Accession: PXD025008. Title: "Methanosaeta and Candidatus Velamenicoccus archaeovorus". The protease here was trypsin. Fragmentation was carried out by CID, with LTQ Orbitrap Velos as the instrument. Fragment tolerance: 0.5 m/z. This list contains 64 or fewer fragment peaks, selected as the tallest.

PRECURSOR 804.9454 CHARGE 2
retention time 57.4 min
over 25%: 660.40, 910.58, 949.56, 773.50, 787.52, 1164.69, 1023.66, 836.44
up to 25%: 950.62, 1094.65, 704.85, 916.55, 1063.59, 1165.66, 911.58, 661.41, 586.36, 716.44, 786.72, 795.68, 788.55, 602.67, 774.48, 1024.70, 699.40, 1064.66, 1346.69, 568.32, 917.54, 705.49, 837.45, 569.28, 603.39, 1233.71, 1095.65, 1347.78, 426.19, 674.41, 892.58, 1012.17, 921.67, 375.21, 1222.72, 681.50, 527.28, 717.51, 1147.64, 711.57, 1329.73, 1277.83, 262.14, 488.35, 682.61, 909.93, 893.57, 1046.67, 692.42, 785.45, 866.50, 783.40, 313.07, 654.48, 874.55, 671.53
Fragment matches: 262.14 y(2) +SR, 660.40 y(6), 773.50 y(7) +I, 910.58 y(8) +H, 1023.66 y(9) +I, 1094.65 y(10) +A, 1222.72 y(11) +Q, 704.85 y(12)^2 +W, 586.36 b(5), 699.40 b(6) +I, 836.44 b(7) +H, 949.56 b(8) +I, 1046.67 b(9) +P, 1147.64 b(10) +T, 1347.78 b(12) +TV, 674.41 b(12)^2, 892.58 y(8)-H2O, 568.32 b(5)-H2O, 681.50 b(6)-H2O, 1329.73 b(12)-H2O, 671.53 a(6), 661.41 y(6) 13C, 774.48 y(7) 13C, 837.45 b(7) 13C, 911.58 y(8) 13C, 950.62 b(8) 13C, 1024.70 y(9) 13C, 1095.65 y(10) 13C
Proposed peptide: SLWQAIHIPTTVSR
Certainty: 99%
Modified residues: none
Elemental formula: C73H117N21O20
Precursor error: -1.3 ppm
Backbone bonds with an ion: 10 of 13
Observed mass: 1607.876 Da